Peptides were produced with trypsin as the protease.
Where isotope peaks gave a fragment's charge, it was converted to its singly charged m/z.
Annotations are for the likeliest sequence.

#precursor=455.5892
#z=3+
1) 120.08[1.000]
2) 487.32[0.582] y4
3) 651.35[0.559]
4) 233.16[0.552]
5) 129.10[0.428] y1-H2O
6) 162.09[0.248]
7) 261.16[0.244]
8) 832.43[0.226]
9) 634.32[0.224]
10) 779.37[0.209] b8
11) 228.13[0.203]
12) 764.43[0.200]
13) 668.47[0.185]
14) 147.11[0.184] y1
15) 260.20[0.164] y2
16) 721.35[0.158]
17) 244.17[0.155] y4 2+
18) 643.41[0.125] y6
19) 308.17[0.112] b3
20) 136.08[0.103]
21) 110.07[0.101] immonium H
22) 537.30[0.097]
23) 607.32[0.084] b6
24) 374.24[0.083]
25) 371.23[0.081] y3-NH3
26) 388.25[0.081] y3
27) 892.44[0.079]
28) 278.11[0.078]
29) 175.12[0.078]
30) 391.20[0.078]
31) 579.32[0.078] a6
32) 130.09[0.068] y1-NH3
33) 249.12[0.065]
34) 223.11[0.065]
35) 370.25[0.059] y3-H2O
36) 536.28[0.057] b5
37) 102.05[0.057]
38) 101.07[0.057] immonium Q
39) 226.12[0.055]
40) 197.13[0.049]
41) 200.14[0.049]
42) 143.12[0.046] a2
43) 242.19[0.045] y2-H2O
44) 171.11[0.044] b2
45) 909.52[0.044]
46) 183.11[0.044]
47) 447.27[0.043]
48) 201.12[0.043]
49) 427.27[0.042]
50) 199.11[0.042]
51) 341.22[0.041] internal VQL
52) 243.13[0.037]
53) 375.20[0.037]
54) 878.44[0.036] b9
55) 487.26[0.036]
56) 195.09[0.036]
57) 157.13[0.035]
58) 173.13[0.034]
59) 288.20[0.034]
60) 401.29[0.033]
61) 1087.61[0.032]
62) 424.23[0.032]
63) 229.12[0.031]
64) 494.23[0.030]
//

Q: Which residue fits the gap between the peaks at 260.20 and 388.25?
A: The gap equals 128.05 and corresponds to glutamine (Q), which has a residue mass of 128.06.

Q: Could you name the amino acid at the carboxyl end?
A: K, lysine.

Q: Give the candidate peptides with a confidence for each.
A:
  LGHIDADGVVQLK: almost certain, 99%

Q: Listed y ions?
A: y1, y2, y3, y4 and y6.